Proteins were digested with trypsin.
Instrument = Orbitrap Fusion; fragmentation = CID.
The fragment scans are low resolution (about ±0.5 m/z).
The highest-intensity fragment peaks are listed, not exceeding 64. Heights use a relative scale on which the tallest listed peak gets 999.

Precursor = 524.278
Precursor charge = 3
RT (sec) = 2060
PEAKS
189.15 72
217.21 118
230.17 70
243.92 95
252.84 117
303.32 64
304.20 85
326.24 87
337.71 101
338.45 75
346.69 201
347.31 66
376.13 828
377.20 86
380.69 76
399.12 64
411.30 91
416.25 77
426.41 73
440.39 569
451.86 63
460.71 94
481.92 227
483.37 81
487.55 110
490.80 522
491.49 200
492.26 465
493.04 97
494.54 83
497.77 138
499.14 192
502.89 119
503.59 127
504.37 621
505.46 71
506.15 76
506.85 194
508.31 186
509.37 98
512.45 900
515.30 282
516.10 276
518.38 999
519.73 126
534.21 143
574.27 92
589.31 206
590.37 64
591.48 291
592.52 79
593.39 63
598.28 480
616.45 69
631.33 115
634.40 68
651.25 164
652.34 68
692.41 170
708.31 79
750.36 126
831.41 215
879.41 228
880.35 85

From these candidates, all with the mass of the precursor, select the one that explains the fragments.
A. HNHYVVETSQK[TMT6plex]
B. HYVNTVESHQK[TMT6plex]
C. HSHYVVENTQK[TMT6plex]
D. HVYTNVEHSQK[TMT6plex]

Selected: A, HNHYVVETSQK[TMT6plex]. Per candidate, the matched b and y ions number 16 for A, 5 for B, 8 for C and 7 for D.

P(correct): 0.99
Identified fragments: y2^2+ = 252.84; b5^2+ = 326.24; y4^2+ = 346.69; y1 or b6^2+ = 376.13; y5^2+ = 411.30; b7^2+ = 440.39; y6-H2O^2+ = 451.86; y6^2+ = 460.71; b8-H2O^2+ = 481.92; b8^2+ = 490.80; y2 = 504.37; y2 13C = 505.46; p-H2O^3+ = 518.38; b9^2+ or b4-H2O = 534.21; b10-H2O^2+ = 589.31; y3 = 591.48; y3 13C = 592.52; b10^2+ = 598.28; b5 = 651.25; b5 13C = 652.34; y4 = 692.41; b6 = 750.36; b7 = 879.41; b7 13C = 880.35